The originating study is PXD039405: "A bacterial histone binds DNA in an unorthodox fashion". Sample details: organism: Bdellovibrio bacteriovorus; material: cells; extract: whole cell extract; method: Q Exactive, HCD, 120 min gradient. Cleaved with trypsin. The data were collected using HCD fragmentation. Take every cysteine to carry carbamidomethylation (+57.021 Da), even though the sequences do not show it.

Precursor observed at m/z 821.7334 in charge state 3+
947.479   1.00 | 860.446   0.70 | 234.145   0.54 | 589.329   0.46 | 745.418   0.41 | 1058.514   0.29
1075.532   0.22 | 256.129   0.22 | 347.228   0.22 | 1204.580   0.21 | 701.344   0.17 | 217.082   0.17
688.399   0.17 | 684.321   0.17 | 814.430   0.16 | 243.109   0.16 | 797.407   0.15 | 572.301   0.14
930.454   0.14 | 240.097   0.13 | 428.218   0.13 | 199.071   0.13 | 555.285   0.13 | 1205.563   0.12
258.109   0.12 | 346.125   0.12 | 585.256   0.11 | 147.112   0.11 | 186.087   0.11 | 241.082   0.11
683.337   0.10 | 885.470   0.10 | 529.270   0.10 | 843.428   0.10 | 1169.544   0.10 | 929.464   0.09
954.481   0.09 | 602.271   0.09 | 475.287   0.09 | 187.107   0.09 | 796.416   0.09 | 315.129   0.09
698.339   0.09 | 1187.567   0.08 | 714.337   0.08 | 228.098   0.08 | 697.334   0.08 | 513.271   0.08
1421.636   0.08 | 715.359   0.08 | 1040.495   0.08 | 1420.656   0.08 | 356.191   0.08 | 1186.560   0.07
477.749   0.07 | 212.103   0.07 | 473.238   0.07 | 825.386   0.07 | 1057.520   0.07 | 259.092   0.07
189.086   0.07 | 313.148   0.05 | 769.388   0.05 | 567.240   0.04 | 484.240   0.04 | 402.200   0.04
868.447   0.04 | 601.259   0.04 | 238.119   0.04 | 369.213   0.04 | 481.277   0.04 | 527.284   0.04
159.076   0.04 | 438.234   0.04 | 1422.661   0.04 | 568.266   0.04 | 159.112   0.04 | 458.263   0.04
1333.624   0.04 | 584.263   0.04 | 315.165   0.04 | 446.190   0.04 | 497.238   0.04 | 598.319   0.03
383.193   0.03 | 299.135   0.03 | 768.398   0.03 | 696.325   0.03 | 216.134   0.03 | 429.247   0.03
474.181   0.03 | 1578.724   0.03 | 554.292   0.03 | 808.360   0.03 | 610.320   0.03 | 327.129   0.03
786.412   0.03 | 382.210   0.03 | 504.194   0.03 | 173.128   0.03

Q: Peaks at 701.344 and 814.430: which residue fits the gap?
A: The interval measures 113.086 and matches leucine or isoleucine (L/I), residue mass 113.084.

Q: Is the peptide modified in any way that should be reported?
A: Yes, namely deamidation on N17.

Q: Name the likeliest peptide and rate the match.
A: VSSLNAEIASASEEQSN[+0.9840]GVNQISK - 99%

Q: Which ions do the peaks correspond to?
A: 147.112 [y1] | 159.076 [AS internal] | 159.112 [a2] | 186.087 [NA internal] | 187.107 [b2] | 189.086 [SE-CO internal] | 199.071 [SE-H2O internal] | 216.134 [y2-H2O] | 217.082 [SE internal] | 234.145 [y2] | 240.097 [EQ-H2O internal] | 241.082 [EE-H2O internal] | 243.109 [NQ internal] | 256.129 [b3-H2O] | 258.109 [EQ internal] | 259.092 [EE internal] | 315.129 [NAE internal] | 315.165 [SLN internal] | 346.125 [SEE internal] | 347.228 [y3] | 356.191 [NQI internal] | 369.213 [b4-H2O] | 402.200 [SSLN internal] | 458.263 [y4-NH3] | 474.181 [SEEQ internal] | 475.287 [y4] | 484.240 [b5-NH3] | 529.270 [y10-H2O++] | 554.292 [b6-H2O] | 572.301 [b6] | 589.329 [y5] | 683.337 [b7-H2O] | 684.321 [b7-NH3] | 688.399 [y6] | 701.344 [b7] | 745.418 [y7] | 796.416 [b8-H2O] | 797.407 [b8-NH3] | 814.430 [b8] | 825.386 [y16++] | 843.428 [y8-NH3] | 860.446 [y8] | 868.447 [b9-NH3] | 885.470 [b9] | 929.464 [y9-H2O] | 930.454 [y9-NH3] | 947.479 [y9] | 954.481 [b10-H2O] | 1057.520 [y10-H2O] | 1058.514 [y10-NH3] | 1075.532 [y10] | 1186.560 [y11-H2O] | 1187.567 [y11-H2O iso1] | 1204.580 [y11] | 1333.624 [y12] | 1420.656 [y13] | 1578.724 [y15]